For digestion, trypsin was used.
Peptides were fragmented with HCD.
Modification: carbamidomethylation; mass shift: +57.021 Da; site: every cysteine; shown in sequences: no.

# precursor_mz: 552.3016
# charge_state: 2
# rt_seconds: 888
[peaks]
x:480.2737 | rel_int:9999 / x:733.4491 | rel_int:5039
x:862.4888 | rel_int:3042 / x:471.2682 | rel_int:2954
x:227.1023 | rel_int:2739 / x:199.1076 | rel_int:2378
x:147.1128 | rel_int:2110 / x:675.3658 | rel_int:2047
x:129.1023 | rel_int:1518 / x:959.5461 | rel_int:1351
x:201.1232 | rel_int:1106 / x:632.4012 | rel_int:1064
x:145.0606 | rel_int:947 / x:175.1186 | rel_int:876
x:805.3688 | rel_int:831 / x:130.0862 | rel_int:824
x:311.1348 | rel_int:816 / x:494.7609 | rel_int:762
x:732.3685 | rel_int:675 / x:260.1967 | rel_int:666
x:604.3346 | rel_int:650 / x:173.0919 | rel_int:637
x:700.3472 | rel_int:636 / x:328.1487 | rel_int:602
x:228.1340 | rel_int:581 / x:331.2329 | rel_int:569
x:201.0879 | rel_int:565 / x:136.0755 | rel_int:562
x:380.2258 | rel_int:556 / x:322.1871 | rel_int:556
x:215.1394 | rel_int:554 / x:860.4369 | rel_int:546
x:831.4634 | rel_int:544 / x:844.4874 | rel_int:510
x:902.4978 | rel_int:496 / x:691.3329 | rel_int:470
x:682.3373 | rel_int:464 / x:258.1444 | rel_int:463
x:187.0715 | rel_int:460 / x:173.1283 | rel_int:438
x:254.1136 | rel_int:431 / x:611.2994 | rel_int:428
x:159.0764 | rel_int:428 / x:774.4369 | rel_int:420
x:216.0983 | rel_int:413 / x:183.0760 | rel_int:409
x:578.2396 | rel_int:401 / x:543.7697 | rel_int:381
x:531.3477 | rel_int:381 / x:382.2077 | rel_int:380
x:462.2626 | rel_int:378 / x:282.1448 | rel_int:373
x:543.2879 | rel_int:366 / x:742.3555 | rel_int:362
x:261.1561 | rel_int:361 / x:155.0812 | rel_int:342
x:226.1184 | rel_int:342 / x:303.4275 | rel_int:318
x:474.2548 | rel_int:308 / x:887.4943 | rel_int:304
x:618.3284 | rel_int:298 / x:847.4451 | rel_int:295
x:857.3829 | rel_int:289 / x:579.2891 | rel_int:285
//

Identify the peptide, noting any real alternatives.
#1 GSPETTTVAIK - firm, 99%

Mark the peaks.
y(1) (147.1128) | y(2) (260.1967) | y(3) (331.2329) | y(5) (531.3477) | y(6) (632.4012) | y(7) (733.4491) | y(8) (862.4888) | y(9) (959.5461) | y(9)++ (480.2737) | b(2) (145.0606) | y(1)-H2O (129.1023) | y(1)-NH3 (130.0862) | y(8)-H2O (844.4874) | y(9)-H2O++ (471.2682) | p-H2O++ (543.2879) | internal-TV-CO (173.1283) | internal-PE-CO (199.1076) | internal-TV (201.1232) | internal-PE (227.1023) | internal-PET (328.1487)